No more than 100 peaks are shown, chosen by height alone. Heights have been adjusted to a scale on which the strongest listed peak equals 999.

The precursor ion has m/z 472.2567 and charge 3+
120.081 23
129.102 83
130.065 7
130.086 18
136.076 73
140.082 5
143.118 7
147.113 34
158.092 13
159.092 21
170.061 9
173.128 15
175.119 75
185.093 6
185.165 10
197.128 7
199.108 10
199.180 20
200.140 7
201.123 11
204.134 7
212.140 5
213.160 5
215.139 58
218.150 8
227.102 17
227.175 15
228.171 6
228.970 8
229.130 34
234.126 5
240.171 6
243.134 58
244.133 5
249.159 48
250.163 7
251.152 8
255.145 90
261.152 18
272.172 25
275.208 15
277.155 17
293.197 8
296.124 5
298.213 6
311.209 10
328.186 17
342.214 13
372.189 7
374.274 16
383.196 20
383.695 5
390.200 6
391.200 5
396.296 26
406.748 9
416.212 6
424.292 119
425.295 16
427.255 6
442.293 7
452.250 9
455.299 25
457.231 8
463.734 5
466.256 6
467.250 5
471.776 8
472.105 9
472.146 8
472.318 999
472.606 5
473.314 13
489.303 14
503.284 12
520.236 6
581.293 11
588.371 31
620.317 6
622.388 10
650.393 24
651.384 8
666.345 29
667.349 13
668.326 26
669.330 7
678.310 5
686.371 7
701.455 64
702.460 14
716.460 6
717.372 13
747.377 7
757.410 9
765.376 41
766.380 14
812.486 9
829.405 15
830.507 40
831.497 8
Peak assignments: b(4) 424.292; y(1)-H2O 129.102; y(7) 765.376; y(1) 147.113; y(6) 668.326; a(4) 396.296; b(6) 650.393; imm. F 120.081; y(7) 2+ 383.196; y(1)-NH3 130.086; b(4) iso1 425.295; y(7) iso1 766.380; y(2)-NH3 201.123; y(5) 581.293; b(3) 311.209; y(4) 452.250; b(3)-H2O 293.197; y(2) 218.150; y(6) iso1 669.330; b(4)-NH3 2+ 204.134; y(2)-H2O 200.140; precursor-H2O 3+ 466.256; b(2) 240.171; y(7) 2+ iso1 383.695
Leading candidate: K[Methyl]PAIPEPSESFAK [very likely, 90%]
Modifications: methylation on K1
Calculated mass: 1413.7504 Da
Precursor mass error: -1.5 ppm
Matched intensity: 19%
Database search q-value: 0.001
Precursor neutral mass: 1413.748 Da
Order taken from the database: K1-P2, P5-E6, S10-F11

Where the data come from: Conditions of this sample: organism: Metallosphaera javensis and Candidatus Micrarchaeota ARM-1; material: whole cells; treatment: co-culture with symbiont ARM-1. The proteins were cleaved with trypsin. MS2 spectra: HCD, acquired on Orbitrap Exploris 480.